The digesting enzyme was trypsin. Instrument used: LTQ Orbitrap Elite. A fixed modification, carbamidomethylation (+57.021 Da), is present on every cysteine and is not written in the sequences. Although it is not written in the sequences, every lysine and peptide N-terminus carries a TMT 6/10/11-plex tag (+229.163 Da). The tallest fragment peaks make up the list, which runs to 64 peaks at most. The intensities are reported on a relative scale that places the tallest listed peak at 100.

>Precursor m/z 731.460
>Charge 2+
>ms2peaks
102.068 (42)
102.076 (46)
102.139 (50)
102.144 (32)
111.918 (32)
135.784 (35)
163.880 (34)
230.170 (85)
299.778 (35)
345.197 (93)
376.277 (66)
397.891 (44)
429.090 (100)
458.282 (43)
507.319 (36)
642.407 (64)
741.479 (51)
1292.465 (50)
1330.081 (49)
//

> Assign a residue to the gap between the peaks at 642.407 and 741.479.
Between the peaks lies a gap of 99.072, matching valine (V), for which the residue mass is 99.068.

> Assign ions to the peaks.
{"376.277": "y1", "507.319": "y2", "345.197": "b1", "458.282": "b2", "642.407": "b4", "741.479": "b5", "230.170": "intact tag"}

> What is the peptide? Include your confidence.
DILAVLTMK
Reliability: 99%